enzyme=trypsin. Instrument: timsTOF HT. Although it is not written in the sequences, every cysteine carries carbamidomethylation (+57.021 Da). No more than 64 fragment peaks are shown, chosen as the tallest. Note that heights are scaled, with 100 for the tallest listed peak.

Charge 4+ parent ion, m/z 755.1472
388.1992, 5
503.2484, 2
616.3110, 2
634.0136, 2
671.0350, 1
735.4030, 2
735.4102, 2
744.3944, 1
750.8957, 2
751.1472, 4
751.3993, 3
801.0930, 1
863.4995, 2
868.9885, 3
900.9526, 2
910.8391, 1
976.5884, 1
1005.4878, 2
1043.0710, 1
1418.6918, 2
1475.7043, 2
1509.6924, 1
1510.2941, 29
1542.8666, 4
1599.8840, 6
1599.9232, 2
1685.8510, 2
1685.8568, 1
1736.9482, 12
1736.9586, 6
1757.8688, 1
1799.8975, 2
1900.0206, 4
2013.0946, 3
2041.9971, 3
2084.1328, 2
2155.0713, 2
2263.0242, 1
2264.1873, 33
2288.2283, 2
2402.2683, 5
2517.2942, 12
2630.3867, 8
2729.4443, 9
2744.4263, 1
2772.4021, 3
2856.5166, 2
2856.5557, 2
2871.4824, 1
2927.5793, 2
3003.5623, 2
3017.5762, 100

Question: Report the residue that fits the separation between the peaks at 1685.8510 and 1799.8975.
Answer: The interval measures 114.0465 and matches asparagine (N), residue mass 114.0429.

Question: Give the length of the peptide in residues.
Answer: The peptide is 26 residues long.

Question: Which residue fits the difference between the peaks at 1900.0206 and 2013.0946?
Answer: A gap of 113.0740 fits leucine or isoleucine (L/I), residue mass 113.0841.

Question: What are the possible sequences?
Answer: CKVIDNGFAIYHGPINQNLKFENVVK [very high]

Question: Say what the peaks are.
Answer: parent at 3017.5762 | y22 at 2517.2942 | y15 at 1736.9482 | y24 at 2729.4443 | y23 at 2630.3867 | y14 at 1599.8840 | y21 at 2402.2683 | b3 at 388.1992 | y16 at 1900.0206 | parent-NH3^4+ isotope at 751.1472 | y13 at 1542.8666 | y17 at 2013.0946 | b18 at 2041.9971 | parent-NH3^4+ 2nd isotope at 751.3993 | y15^2+ at 868.9885 | b24 at 2772.4021 | b16 at 1799.8975 | y6 at 735.4030 | y18 at 2084.1328 | b12 at 1418.6918 | b5 at 616.3110 | y20 at 2288.2283 | parent-NH3^4+ at 750.8957 | b19 at 2155.0713 | b15 at 1685.8510 | b9 at 1005.4878 | y7 at 863.4995 | b9^2+ at 503.2484 | y16^3+ at 634.0136 | b13 at 1475.7043 | y19^3+ at 744.3944 | b25 at 2871.4824 | y8 at 976.5884

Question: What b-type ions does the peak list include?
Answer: b3, b5, b9, b12, b13, b15, b16, b18, b19, b24 and b25.